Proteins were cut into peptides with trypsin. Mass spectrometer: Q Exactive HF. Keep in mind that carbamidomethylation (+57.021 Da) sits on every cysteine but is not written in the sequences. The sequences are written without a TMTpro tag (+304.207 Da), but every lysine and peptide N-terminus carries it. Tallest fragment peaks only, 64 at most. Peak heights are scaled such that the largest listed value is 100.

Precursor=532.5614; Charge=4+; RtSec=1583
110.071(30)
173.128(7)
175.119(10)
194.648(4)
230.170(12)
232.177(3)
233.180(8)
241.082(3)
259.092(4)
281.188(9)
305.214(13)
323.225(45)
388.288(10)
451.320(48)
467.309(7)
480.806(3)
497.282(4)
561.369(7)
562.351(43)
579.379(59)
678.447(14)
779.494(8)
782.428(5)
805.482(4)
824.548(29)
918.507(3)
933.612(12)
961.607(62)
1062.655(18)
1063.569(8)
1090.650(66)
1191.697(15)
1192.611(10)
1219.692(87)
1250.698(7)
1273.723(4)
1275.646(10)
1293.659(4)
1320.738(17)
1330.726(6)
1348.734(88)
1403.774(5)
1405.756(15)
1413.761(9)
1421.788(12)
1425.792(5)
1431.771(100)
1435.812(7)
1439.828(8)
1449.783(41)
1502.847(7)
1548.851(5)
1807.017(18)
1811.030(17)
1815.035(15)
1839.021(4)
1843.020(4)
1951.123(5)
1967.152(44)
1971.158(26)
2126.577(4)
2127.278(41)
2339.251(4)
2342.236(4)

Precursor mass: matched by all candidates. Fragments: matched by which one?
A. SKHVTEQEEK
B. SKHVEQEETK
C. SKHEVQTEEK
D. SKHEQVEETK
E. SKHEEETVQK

The answer is E. Matched ions (b and y): 3 for A, 3 for B, 4 for C, 4 for D and 11 for E.

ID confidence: 99%
Interpreted peaks:
- 110.071: H immonium
- 241.082: internal EE-H2O
- 259.092: internal EE
- 305.214: cleaved tag
- 451.320: y1
- 561.369: y2-H2O
- 562.351: y2-NH3
- 579.379: y2
- 678.447: y3
- 779.494: y4
- 824.548: b2
- 933.612: a3
- 961.607: b3
- 1062.655: a4
- 1090.650: b4
- 1191.697: a5
- 1219.692: b5
- 1320.738: a6
- 1330.726: b6-H2O
- 1348.734: b6
- 1421.788: a7
- 1431.771: b7-H2O
- 1449.783: b7
- 1548.851: b8